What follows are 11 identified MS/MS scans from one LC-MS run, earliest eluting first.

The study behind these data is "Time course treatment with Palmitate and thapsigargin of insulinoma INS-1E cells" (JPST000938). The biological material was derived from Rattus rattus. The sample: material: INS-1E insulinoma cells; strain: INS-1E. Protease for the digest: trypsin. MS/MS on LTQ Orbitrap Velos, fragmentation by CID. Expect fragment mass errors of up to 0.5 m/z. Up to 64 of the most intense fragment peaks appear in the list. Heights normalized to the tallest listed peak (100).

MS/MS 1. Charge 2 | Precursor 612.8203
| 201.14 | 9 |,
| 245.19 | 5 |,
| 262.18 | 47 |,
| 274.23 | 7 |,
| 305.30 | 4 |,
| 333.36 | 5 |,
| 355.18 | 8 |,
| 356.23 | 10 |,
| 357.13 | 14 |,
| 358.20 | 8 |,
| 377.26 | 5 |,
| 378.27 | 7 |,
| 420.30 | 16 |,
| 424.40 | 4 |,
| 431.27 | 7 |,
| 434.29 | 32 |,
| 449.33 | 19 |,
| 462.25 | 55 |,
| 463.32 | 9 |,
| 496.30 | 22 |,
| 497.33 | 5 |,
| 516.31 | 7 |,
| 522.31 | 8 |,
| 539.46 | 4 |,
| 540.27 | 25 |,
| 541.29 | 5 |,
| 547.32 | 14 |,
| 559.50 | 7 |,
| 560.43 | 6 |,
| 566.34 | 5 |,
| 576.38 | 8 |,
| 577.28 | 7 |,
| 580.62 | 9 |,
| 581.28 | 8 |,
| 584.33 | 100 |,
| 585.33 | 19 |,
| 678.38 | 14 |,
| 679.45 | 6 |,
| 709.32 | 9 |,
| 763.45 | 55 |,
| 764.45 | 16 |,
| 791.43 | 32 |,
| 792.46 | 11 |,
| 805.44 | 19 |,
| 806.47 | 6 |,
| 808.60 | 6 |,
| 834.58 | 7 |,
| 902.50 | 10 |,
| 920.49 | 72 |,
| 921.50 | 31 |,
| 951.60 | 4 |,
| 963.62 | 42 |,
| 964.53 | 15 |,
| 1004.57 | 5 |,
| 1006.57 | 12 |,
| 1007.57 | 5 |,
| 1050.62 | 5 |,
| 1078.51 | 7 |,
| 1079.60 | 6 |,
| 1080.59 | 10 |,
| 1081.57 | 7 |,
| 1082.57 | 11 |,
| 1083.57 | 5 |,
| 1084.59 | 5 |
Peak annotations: 262.18 y2, 462.25 y4, 678.38 y6, 791.43 y7, 434.29 b1, 547.32 b2, 763.45 b4, 834.58 b5, 963.62 b6, 1050.62 b7, 245.19 y2-NH3, 463.32 y4 13C, 679.45 y6 13C, 764.45 b4 13C, 792.46 y7 13C, 964.53 b6 13C
Candidates:
  [iTRAQ8plex]-ELTDAESR (prob. 99%)
Modifications: an iTRAQ 8-plex tag on the N-terminus
Elemental formula: C43[13C]7H85N14[15N]O20
Neutral mass: 1223.626 Da
Order not fixed by the main ion series: T3-D4

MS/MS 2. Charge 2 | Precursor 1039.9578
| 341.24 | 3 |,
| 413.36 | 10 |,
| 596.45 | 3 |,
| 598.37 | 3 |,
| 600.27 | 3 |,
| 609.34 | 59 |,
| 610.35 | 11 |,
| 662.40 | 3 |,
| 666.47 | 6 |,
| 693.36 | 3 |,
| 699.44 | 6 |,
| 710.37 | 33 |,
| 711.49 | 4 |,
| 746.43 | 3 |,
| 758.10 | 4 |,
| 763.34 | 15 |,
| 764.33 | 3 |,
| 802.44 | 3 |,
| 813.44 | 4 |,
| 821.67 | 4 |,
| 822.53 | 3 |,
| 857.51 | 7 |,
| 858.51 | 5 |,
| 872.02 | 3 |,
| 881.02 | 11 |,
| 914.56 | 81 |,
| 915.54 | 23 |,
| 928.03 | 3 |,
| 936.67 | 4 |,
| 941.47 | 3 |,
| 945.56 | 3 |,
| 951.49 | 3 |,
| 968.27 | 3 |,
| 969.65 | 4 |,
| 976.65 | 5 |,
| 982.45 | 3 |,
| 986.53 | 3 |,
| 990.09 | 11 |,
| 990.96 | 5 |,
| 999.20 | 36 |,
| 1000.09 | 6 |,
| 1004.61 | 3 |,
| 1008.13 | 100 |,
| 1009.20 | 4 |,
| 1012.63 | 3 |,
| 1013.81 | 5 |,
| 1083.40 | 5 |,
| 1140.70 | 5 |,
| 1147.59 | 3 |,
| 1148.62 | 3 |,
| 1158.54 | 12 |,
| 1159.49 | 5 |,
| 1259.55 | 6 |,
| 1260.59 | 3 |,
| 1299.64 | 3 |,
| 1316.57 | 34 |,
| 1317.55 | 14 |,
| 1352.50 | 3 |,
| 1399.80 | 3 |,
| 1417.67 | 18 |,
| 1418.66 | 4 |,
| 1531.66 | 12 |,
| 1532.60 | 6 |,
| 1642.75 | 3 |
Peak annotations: 413.36 y3, 609.34 y5, 710.37 y6, 857.51 y7, 914.56 y8, 1158.54 y10, 1259.55 y11, 1316.57 y12, 1417.67 y13, 1531.66 y14, 881.02 y16++, 945.56 y17++, 763.34 b6, 693.36 y6-NH3, 1299.64 y12-NH3, 1642.75 y15-NH3, 802.44 b7-H2O, 1352.50 b12-NH3, 610.35 y5 13C, 711.49 y6 13C, 764.33 b6 13C, 858.51 y7 13C, 915.54 y8 13C, 1159.49 y10 13C, 1260.59 y11 13C, 1317.55 y12 13C, 1418.66 y13 13C, 1532.60 y14 13C
Candidates:
  [Acetyl]-M[Oxidation]ETQNTGTEDGFTPVTHR (prob. 99%)
Modifications: acetylation on the N-terminus and oxidation on M1
Elemental formula: C85H131N25O34S
Neutral mass: 2077.901 Da
Order not fixed by the main ion series: T3-Q4, E9-D10, P14-V15, T16-R18

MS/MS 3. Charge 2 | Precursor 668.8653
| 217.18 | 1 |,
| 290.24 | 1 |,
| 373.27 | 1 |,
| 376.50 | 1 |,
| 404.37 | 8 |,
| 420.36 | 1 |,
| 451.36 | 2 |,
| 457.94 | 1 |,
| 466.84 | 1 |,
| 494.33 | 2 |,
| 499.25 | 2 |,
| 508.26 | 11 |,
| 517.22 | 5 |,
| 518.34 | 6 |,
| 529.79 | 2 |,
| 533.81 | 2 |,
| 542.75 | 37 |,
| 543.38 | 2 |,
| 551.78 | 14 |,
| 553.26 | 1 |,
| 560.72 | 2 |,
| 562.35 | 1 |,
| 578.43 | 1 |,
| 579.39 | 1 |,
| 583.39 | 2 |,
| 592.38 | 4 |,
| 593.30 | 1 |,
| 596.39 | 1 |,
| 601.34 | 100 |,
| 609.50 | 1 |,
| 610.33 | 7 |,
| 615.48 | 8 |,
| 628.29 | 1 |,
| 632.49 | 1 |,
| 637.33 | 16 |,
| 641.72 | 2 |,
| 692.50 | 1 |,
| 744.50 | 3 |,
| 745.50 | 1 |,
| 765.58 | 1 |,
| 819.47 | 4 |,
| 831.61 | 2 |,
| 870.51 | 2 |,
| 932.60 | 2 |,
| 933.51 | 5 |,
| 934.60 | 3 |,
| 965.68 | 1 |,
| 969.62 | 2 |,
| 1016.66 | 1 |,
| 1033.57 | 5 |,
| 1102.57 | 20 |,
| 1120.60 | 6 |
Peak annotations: 819.47 y8, 933.51 y9, 404.37 b1, 518.34 b2, 615.48 b3, 744.50 b4, 831.61 b5, 932.60 b6, 1033.57 b7, 1120.60 b8, 1102.57 b8-H2O, 745.50 b4 13C, 934.60 y9 13C
Candidates:
  [iTRAQ8plex]-VNPESTTSVV (prob. 99%)
Modifications: an iTRAQ 8-plex tag on the N-terminus
Elemental formula: C50[13C]7H97N14[15N]O21
Neutral mass: 1335.716 Da
Order not fixed by the main ion series: none

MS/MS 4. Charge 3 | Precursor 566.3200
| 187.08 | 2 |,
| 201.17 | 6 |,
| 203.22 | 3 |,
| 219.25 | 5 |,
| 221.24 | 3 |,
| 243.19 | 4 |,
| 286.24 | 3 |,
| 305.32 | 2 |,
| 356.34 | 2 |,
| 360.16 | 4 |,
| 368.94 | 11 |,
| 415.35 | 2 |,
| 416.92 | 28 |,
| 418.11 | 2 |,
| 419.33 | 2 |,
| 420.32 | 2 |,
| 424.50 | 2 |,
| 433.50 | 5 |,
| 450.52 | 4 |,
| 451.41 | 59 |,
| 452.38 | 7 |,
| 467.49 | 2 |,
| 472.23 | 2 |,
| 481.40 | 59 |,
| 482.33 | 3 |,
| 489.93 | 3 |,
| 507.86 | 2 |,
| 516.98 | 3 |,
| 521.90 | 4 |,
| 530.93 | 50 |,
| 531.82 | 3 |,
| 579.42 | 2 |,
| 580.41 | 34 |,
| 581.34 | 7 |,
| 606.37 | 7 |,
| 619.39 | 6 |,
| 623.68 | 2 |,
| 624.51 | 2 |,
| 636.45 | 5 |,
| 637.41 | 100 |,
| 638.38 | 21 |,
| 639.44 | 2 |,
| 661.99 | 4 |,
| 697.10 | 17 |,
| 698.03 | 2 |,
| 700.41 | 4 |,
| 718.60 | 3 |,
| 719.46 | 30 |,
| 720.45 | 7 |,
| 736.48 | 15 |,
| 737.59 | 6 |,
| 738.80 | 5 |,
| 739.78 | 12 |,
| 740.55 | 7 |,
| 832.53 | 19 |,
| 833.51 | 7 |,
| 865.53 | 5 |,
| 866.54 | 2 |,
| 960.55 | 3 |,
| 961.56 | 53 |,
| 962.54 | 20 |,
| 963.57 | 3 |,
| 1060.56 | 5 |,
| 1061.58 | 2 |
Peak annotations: 451.41 y1, 580.41 y2, 637.41 y3, 736.48 y4, 368.94 y4++, 865.53 y5, 489.93 y6++, 606.37 b3, 719.46 b4, 832.53 b5, 416.92 b5++, 961.56 b6, 481.40 b6++, 1060.56 b7, 530.93 b7++, 619.39 y3-H2O, 452.38 y1 13C, 581.34 y2 13C, 638.38 y3 13C, 720.45 b4 13C, 737.59 y4 13C, 833.51 b5 13C, 866.54 y5 13C, 962.54 b6 13C, 1061.58 b7 13C
Candidates:
  [iTRAQ8plex]-DGEIIEVGEK[iTRAQ8plex] (prob. 90%)
Modifications: an iTRAQ 8-plex tag on the N-terminus and an iTRAQ 8-plex tag on K10
Elemental formula: C60[13C]14H125N17[15N]2O25
Neutral mass: 1695.938 Da
Order not fixed by the main ion series: D1-E3

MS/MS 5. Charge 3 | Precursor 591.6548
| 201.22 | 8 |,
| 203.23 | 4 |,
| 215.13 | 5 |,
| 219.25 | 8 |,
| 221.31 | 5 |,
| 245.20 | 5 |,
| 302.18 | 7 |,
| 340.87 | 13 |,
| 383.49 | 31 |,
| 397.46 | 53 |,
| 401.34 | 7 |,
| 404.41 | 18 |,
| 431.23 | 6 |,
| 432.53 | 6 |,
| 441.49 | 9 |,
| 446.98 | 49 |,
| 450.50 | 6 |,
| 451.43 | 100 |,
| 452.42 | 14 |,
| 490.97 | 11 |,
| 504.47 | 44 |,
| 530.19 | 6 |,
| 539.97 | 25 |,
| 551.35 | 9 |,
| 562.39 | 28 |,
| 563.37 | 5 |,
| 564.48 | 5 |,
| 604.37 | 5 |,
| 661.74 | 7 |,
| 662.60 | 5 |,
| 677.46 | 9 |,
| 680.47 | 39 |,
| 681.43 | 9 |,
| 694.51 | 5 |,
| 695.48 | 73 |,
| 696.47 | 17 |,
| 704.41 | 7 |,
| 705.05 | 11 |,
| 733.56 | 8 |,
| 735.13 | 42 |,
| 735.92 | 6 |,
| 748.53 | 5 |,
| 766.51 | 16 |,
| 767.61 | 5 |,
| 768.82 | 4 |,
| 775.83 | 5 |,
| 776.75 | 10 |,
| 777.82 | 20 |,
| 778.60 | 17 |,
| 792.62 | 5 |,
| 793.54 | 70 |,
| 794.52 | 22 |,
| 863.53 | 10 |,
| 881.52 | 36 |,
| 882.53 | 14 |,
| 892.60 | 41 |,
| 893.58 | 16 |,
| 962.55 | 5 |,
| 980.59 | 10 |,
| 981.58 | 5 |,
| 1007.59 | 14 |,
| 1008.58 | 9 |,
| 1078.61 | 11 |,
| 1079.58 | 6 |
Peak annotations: 451.43 y1, 695.48 y3, 766.51 y4, 881.52 y5, 441.49 y5++, 980.59 y6, 490.97 y6++, 404.41 b1, 551.35 b2, 680.47 b3, 340.87 b3++, 793.54 b4, 397.46 b4++, 892.60 b5, 446.98 b5++, 1007.59 b6, 504.47 b6++, 1078.61 b7, 539.97 b7++, 562.39 y2-H2O, 677.46 y3-H2O, 748.53 y4-H2O, 863.53 y5-H2O, 962.55 y6-H2O, 452.42 y1 13C, 681.43 b3 13C, 696.47 y3 13C, 767.61 y4 13C, 794.52 b4 13C, 882.53 y5 13C, 893.58 b5 13C, 981.58 y6 13C, 1008.58 b6 13C, 1079.58 b7 13C
Candidates:
  [iTRAQ8plex]-VM[Oxidation]EIVDADEK[iTRAQ8plex] (prob. 99%)
Modifications: an iTRAQ 8-plex tag on the N-terminus, oxidation on M2 and an iTRAQ 8-plex tag on K10
Elemental formula: C62[13C]14H129N17[15N]2O26S
Neutral mass: 1771.943 Da
Order not fixed by the main ion series: D8-E9

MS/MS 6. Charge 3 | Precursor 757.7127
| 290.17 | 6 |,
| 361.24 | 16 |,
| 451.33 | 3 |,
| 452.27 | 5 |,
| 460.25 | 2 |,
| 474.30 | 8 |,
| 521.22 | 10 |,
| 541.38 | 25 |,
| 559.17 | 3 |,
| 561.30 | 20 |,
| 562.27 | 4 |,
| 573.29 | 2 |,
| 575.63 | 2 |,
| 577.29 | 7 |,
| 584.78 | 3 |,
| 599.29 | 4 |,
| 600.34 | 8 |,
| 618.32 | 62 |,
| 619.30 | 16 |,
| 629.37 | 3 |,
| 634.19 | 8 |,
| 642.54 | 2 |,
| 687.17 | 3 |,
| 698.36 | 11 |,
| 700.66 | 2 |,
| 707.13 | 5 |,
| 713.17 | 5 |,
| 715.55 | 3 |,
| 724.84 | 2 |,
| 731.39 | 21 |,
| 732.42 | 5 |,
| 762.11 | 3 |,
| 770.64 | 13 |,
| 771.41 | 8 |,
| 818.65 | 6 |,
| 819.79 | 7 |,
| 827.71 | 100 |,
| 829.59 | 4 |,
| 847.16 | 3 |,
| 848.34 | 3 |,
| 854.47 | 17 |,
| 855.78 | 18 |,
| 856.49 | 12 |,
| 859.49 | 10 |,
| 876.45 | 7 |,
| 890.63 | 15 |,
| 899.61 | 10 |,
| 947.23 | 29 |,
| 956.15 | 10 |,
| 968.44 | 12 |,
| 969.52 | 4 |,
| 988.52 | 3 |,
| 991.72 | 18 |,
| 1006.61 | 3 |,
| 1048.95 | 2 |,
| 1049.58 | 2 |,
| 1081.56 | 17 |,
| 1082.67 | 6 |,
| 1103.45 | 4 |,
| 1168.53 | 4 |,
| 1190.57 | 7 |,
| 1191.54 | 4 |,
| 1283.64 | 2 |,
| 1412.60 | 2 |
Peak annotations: 290.17 y2, 361.24 y3, 474.30 y4, 561.30 y5, 618.32 y6, 731.39 y7, 859.49 y8, 988.52 y9, 1103.45 y10, 1190.57 y11, 452.27 b1, 599.29 b2, 698.36 b3, 854.47 b5, 968.44 b6, 1081.56 b7, 541.38 b7++, 1168.53 b8, 1283.64 b9, 642.54 b9++, 1412.60 b10, 770.64 b11++, 827.71 b12++, 855.78 b13++, 899.61 b14++, 956.15 b15++, 991.72 b16++, 1048.95 b17++, 600.34 y6-H2O, 890.63 b14-H2O++, 947.23 b15-H2O++, 562.27 y5 13C, 619.30 y6 13C, 732.42 y7 13C, 969.52 b6 13C, 1082.67 b7 13C, 1191.54 y11 13C
Candidates:
  [iTRAQ8plex]-M[Oxidation]M[Oxidation]VGVNISDEQLGSIADR (prob. 99%)
Modifications: an iTRAQ 8-plex tag on the N-terminus, oxidation on M1 and oxidation on M2
Elemental formula: C86[13C]7H159N26[15N]O34S2
Neutral mass: 2270.116 Da
Order not fixed by the main ion series: G4-V5

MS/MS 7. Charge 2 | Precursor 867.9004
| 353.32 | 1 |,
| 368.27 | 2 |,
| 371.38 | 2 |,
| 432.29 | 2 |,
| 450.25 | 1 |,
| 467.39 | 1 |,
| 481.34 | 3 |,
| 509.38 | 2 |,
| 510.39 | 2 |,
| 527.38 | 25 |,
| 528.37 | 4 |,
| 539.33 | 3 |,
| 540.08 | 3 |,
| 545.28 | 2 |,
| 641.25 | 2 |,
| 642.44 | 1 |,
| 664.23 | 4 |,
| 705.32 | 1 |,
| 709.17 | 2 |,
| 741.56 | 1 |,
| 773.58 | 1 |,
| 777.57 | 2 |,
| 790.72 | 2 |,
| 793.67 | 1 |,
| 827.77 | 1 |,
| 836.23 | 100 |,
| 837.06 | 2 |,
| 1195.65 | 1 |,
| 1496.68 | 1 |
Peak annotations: 371.38 y6++, 709.17 y11++, 432.29 b3, 545.28 b4, 510.39 y4-NH3, 527.38 y4 or b4-H2O
Candidates:
  [Acetyl]-M[Oxidation]ELLC[Carbamidomethyl]C[Carbamidomethyl]EVDPVRR (prob. 99%)
Modifications: acetylation on the N-terminus, oxidation on M1, carbamidomethylation on C5 and carbamidomethylation on C6
Elemental formula: C70H119N21O24S3
Neutral mass: 1733.786 Da
Order not fixed by the main ion series: M1-E2, C5-E7, V8-R13

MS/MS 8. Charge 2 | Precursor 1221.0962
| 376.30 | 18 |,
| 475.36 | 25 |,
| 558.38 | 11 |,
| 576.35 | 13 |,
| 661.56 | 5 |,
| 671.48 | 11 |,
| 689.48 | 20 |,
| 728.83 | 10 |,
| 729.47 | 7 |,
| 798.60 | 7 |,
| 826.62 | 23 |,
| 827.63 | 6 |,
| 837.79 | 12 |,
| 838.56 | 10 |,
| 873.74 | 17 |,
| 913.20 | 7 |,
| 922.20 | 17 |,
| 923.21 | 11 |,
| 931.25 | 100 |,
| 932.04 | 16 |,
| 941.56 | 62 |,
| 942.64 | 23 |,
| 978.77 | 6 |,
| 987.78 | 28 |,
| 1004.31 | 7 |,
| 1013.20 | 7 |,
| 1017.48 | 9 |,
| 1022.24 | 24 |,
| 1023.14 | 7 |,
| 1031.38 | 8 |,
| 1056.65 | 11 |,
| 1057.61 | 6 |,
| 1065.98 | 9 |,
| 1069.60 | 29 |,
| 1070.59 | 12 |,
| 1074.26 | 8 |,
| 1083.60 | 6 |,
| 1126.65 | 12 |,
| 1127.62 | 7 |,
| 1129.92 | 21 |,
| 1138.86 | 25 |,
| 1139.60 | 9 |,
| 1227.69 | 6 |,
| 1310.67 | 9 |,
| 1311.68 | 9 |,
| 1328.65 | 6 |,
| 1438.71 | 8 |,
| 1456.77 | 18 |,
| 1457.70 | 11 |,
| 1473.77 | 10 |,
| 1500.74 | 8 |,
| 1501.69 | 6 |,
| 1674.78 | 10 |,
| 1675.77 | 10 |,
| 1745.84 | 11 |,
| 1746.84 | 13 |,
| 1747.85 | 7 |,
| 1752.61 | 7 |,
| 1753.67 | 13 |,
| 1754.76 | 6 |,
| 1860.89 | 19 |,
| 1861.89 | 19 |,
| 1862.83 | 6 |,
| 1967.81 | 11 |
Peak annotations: 376.30 y3, 689.48 y6, 1860.89 y16, 1139.60 b7, 671.48 y6-H2O, 931.25 y16++ or y8, 1861.89 y16 13C
Candidates:
  [iTRAQ8plex]-FEMLNAELEENQELANSR (prob. 90%)
Modifications: an iTRAQ 8-plex tag on the N-terminus
Elemental formula: C96[13C]7H165N28[15N]O37S
Neutral mass: 2440.178 Da
Order not fixed by the main ion series: F1-E2, M3-E7, L8-Q12, E13-A15, N16-R18

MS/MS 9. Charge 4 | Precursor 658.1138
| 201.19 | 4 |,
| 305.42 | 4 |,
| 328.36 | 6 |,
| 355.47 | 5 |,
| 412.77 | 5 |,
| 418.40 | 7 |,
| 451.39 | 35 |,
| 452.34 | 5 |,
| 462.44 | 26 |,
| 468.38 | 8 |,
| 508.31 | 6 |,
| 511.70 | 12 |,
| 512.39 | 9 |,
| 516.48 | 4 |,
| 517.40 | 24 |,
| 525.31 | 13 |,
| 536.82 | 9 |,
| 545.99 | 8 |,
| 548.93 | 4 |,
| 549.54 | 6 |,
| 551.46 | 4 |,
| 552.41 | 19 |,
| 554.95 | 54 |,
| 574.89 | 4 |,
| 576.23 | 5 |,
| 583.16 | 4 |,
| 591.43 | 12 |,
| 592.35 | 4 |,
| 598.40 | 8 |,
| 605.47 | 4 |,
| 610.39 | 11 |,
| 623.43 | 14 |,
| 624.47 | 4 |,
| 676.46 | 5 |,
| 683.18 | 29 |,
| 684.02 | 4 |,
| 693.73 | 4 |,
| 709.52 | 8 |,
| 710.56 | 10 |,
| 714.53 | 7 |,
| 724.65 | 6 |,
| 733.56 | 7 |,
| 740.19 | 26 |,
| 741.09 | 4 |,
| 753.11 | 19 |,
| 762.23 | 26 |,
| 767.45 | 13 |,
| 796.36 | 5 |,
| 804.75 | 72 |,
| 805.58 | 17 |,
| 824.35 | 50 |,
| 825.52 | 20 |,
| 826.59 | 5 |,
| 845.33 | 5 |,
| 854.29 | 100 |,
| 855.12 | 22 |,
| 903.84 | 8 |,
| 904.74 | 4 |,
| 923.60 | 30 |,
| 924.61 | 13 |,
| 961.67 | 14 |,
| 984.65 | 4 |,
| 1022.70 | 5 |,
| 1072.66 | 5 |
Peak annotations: 451.39 y1, 598.40 y2, 328.36 y3++, 984.65 y6, 683.18 y10++, 740.19 y11++, 804.75 y12++, 854.29 y13++, 903.84 y14++, 468.38 b1, 525.31 b2, 709.52 b4, 824.35 b5, 923.60 b6, 462.44 b6++, 1022.70 b7, 710.56 b11++, 610.39 a3, 452.34 y1 13C, 825.52 b5 13C, 924.61 b6 13C
Candidates:
  [iTRAQ8plex]-YGLADVVENPGIITDIGM[Oxidation]K[iTRAQ8plex] (prob. 99%)
Modifications: an iTRAQ 8-plex tag on the N-terminus, oxidation on M18 and an iTRAQ 8-plex tag on K19
Elemental formula: C103[13C]14H193N27[15N]2O36S
Neutral mass: 2628.426 Da
Order not fixed by the main ion series: L3-A4, P10-G11, T14-I16

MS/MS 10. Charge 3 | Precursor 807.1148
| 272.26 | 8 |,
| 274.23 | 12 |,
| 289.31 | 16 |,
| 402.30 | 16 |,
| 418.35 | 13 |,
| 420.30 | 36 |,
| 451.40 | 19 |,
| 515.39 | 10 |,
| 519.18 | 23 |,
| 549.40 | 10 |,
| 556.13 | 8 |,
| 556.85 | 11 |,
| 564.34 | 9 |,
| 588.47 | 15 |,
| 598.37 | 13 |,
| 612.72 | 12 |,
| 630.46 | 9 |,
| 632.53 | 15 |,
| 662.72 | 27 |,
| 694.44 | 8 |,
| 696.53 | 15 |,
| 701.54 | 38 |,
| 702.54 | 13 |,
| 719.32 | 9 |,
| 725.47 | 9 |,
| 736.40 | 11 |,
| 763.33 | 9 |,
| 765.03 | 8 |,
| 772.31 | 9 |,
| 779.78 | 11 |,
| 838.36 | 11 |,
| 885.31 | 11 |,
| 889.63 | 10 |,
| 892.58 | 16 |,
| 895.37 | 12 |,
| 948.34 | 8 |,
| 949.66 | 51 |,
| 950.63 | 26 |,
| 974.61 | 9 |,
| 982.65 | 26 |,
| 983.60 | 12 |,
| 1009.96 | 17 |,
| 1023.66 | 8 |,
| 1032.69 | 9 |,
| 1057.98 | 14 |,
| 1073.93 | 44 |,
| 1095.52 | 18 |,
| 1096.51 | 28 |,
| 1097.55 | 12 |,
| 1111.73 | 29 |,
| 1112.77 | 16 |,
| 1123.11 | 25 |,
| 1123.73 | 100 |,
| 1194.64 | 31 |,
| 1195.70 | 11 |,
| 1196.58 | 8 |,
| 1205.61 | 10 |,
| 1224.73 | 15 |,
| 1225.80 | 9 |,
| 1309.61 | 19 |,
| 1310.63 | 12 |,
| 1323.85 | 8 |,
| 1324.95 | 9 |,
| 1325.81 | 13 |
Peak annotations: 274.23 y2, 402.30 y3, 515.39 y4, 630.46 y5, 892.58 y7, 949.66 y8, 1096.51 y9, 598.37 y10++, 719.32 y12++, 418.35 b1, 588.47 b3, 701.54 b4, 982.65 b7, 1111.73 b8, 1323.85 b10, 662.72 b10++, 838.36 b13++, 1073.93 b17++, 1123.11 b18++, 702.54 b4 13C, 950.63 y8 13C, 983.60 b7 13C, 1097.55 y9 13C, 1112.77 b8 13C
Candidates:
  [iTRAQ8plex]-LGILPALEIVM[Oxidation]GM[Oxidation]DDLQVR (prob. 99%)
Modifications: an iTRAQ 8-plex tag on the N-terminus, oxidation on M11 and oxidation on M13
Elemental formula: C99[13C]7H183N26[15N]O32S2
Neutral mass: 2418.323 Da
Order not fixed by the main ion series: G2-I3, P5-L7

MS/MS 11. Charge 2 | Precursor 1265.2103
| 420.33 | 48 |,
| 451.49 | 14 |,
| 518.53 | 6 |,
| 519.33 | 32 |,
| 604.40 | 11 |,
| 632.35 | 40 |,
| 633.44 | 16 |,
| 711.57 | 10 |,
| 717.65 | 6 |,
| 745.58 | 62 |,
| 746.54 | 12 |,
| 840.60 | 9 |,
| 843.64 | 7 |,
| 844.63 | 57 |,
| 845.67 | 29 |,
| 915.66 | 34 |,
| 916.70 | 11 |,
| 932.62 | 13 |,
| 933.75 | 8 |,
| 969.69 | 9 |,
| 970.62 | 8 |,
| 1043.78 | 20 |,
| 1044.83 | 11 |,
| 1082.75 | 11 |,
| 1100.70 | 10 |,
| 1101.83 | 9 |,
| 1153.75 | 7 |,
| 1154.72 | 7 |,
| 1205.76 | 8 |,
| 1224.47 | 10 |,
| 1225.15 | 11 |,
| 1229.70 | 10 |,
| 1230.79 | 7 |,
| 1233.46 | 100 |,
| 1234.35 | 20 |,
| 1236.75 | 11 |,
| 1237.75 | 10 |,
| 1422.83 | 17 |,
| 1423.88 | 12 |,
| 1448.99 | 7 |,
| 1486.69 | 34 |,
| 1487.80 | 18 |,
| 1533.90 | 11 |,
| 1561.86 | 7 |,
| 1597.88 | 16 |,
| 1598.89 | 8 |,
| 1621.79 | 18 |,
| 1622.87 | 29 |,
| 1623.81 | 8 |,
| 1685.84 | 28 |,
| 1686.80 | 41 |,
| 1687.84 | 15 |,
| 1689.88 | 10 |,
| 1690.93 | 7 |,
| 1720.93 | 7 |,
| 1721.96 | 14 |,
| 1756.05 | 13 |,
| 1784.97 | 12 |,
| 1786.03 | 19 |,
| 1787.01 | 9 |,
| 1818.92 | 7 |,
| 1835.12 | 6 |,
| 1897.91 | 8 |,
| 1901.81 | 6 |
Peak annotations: 451.49 y1, 711.57 y3, 840.60 y4, 969.69 y5, 1082.75 y6, 1153.75 y7, 1486.69 y10, 1685.84 y12, 843.64 y12++, 1784.97 y13, 1897.91 y14, 420.33 b1, 519.33 b2, 632.35 b3, 745.58 b4, 844.63 b5, 915.66 b6, 1043.78 b7, 1100.70 b8, 1229.70 b9, 1689.88 b13, 1818.92 b14, 1597.88 y11-NH3, 604.40 a3, 717.65 a4, 633.44 b3 13C, 746.54 b4 13C, 845.67 b5 13C, 916.70 b6 13C, 1044.83 b7 13C, 1230.79 b9 13C, 1487.80 y10 13C, 1598.89 y11-NH3 13C, 1690.93 b13 13C
Candidates:
  [iTRAQ8plex]-DVLLVAQGEM[Oxidation]ALEEFLK[iTRAQ8plex] (prob. 99%)
Modifications: an iTRAQ 8-plex tag on the N-terminus, oxidation on M10 and an iTRAQ 8-plex tag on K17
Elemental formula: C100[13C]14H189N25[15N]2O34S
Neutral mass: 2528.406 Da
Order not fixed by the main ion series: F15-L16